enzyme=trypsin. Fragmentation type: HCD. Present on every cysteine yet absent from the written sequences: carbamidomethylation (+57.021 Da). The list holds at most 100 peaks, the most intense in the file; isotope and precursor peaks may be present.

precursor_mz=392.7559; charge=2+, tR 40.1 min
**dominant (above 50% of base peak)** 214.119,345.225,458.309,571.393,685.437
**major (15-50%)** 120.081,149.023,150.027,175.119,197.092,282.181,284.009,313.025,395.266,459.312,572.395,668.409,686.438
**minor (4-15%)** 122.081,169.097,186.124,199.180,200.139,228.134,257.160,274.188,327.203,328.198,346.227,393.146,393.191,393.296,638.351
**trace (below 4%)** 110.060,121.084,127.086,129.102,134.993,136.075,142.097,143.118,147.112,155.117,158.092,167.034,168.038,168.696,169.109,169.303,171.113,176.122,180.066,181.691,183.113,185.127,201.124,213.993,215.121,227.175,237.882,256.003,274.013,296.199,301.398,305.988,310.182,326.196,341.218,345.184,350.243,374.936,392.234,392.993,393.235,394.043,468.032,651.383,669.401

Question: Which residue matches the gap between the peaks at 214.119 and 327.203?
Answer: Subtraction gives 113.084, which matches the residue mass of leucine or isoleucine (L/I) (113.084).

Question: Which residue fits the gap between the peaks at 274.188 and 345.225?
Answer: Observed 71.037, residue mass 71.037, matched to alanine (A).

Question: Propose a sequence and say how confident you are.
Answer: VNLLAVR (almost certain)

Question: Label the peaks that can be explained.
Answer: 571.39 is y5 | 458.31 is y4 | 345.23 is y3 | 685.44 is y6 | 214.12 is b2 | 175.12 is y1 | 572.40 is y5 isotope | 686.44 is y6 isotope | 197.09 is b2-NH3 | 459.31 is y4 isotope | 668.41 is y6-NH3 | 346.23 is y3 isotope | 328.20 is y3-NH3 | 200.14 is internal NL-CO | 199.18 is internal LL-CO | 327.20 is b3 | 228.13 is internal NL | 274.19 is y2 | 186.12 is a2 | 257.16 is y2-NH3 | 341.22 is internal NLL | 158.09 is y1-NH3 | 171.11 is internal AV | 227.18 is internal LL | 215.12 is b2 isotope | 143.12 is internal AV-CO | 176.12 is y1 isotope | 185.13 is internal LA